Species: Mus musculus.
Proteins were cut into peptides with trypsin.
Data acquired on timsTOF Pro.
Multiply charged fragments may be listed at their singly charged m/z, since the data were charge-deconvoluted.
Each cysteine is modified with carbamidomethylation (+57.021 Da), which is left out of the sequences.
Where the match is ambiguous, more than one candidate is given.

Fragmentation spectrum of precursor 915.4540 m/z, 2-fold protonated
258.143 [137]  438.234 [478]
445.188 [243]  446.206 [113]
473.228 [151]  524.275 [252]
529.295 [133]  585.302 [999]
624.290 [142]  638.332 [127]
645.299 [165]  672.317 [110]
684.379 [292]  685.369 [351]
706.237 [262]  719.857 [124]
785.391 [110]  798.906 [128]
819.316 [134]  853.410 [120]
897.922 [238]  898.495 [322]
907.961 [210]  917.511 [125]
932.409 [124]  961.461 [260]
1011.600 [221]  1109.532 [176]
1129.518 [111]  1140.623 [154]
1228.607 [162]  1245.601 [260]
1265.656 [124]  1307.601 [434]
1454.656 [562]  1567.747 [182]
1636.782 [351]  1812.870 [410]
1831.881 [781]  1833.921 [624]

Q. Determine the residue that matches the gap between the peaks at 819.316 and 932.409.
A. The distance between the peaks is 113.093, which fits the residue mass of leucine or isoleucine (L/I), 113.084.

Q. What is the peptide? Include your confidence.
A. SEIDMNEIK[+86.0368]VFYQK
Conf.: 90%

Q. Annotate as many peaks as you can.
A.
* 258.14 = y2-17
* 438.23 = y3
* 445.19 = b4
* 585.30 = y4
* 684.38 = y5
* 798.91 = y12-17^2
* 819.32 = b7
* 898.50 = y6
* 932.41 = b8
* 1011.60 = y7
* 1129.52 = b9-17
* 1140.62 = y8
* 1245.60 = b10

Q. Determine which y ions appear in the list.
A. y3, y4, y5, y6, y7 and y8.